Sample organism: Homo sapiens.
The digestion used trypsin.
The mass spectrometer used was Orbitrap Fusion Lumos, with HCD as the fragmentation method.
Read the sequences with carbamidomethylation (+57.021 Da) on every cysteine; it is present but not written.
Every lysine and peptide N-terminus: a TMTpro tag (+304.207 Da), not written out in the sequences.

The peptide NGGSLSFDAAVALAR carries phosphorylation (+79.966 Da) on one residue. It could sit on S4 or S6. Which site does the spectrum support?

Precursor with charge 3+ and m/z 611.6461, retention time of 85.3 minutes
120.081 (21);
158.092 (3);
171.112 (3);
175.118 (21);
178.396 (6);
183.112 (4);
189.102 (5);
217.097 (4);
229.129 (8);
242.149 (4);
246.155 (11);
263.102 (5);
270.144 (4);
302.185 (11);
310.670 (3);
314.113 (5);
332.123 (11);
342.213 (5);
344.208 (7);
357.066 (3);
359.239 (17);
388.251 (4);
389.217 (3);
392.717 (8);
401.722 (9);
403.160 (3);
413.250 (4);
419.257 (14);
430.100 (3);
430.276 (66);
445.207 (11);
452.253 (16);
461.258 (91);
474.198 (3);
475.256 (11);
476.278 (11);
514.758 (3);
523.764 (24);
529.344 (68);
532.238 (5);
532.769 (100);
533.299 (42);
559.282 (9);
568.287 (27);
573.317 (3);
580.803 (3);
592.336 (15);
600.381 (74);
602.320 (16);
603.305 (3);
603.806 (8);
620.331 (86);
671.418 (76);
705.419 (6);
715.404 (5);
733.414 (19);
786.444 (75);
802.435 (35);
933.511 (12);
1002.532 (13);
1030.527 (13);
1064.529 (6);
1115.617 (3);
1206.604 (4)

Judged by b4 at 620.331 and b5 at 733.414, the fit is to S6 and not to S4. It is on S6, making the peptide NGGSLS[Phospho]FDAAVALAR.

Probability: 0.99
Peak assignments: 120.081 [imm(F)]; 158.092 [y1-NH3]; 171.112 [int. AV]; 175.118 [y1]; 229.129 [y2-NH3]; 242.149 [int. AAV]; 246.155 [y2]; 263.102 [int. FD]; 342.213 [y3-NH3]; 359.239 [y3]; 413.250 [y4-NH3]; 419.257 [b1]; 430.100 [int. S[Phospho]FD]; 430.276 [y4]; 476.278 [b2]; 529.344 [y5]; 533.299 [b3]; 592.336 [a4]; 600.381 [y6]; 602.320 [b4-H2O]; 603.305 [b4-NH3]; 620.331 [b4]; 671.418 [y7]; 705.419 [a5]; 715.404 [b5-H2O]; 733.414 [b5]; 786.444 [y8]; 802.435 [b6-H3PO4]; 933.511 [y9]; 1002.532 [y10-H3PO4]; 1064.529 [b8-H3PO4]; 1115.617 [y11-H3PO4]; 1206.604 [b10-H3PO4]